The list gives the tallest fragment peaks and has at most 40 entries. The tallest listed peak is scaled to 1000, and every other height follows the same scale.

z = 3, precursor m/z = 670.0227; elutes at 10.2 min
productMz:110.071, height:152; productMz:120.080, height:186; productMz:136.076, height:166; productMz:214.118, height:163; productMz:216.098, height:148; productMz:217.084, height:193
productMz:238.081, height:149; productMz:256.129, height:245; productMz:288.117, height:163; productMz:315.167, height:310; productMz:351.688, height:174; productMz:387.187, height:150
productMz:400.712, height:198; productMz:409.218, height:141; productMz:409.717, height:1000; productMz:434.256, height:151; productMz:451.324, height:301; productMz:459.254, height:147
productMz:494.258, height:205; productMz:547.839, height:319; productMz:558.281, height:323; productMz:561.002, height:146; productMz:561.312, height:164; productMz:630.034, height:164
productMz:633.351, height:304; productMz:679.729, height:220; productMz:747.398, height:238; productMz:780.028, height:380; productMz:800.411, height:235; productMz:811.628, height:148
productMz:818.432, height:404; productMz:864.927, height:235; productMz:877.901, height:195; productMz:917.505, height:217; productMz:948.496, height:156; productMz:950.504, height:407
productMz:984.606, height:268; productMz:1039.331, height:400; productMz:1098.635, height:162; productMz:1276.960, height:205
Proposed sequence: [+304.2071]-EQANAVSEAVVSSVNTV
Estimated probability: 85%
Also possible: none
Formula: C78[13C]7H143N21[15N]2O32; Calculated monoisotopic mass: 2007.0445 Da; Mass error: +0.9 ppm; Matched intensity: 19%; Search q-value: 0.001; Protein's organism: Homo sapiens; Residues the ladder does not order: Q2-A3, S7-V17
Fragment matches:
productMz:110.071, height:152, assignment:n/a; productMz:120.080, height:186, assignment:n/a; productMz:136.076, height:166, assignment:n/a; productMz:214.118, height:163, assignment:n/a; productMz:216.098, height:148, assignment:n/a; productMz:217.084, height:193, assignment:n/a
productMz:238.081, height:149, assignment:n/a; productMz:256.129, height:245, assignment:n/a; productMz:288.117, height:163, assignment:n/a; productMz:315.167, height:310, assignment:y3-H2O+; productMz:351.688, height:174, assignment:n/a; productMz:387.187, height:150, assignment:n/a
productMz:400.712, height:198, assignment:n/a; productMz:409.218, height:141, assignment:n/a; productMz:409.717, height:1000, assignment:n/a; productMz:434.256, height:151, assignment:b1+; productMz:451.324, height:301, assignment:n/a; productMz:459.254, height:147, assignment:n/a
productMz:494.258, height:205, assignment:n/a; productMz:547.839, height:319, assignment:n/a; productMz:558.281, height:323, assignment:n/a; productMz:561.002, height:146, assignment:n/a; productMz:561.312, height:164, assignment:n/a; productMz:630.034, height:164, assignment:n/a
productMz:633.351, height:304, assignment:b3+; productMz:679.729, height:220, assignment:n/a; productMz:747.398, height:238, assignment:b4+; productMz:780.028, height:380, assignment:n/a; productMz:800.411, height:235, assignment:b5-H2O+; productMz:811.628, height:148, assignment:n/a
productMz:818.432, height:404, assignment:b5+; productMz:864.927, height:235, assignment:n/a; productMz:877.901, height:195, assignment:n/a; productMz:917.505, height:217, assignment:b6+; productMz:948.496, height:156, assignment:n/a; productMz:950.504, height:407, assignment:n/a
productMz:984.606, height:268, assignment:n/a; productMz:1039.331, height:400, assignment:n/a; productMz:1098.635, height:162, assignment:n/a; productMz:1276.960, height:205, assignment:n/a

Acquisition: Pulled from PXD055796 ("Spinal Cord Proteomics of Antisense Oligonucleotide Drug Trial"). This sample is of Homo sapiens origin. Recorded for this sample: run type: fraction series; material: spinal cord tissue; extract: high-pH reversed-phase peptide fraction; fraction: 57. Digest: trypsin. The spectra come from Orbitrap Astral, and fragmentation was by HCD.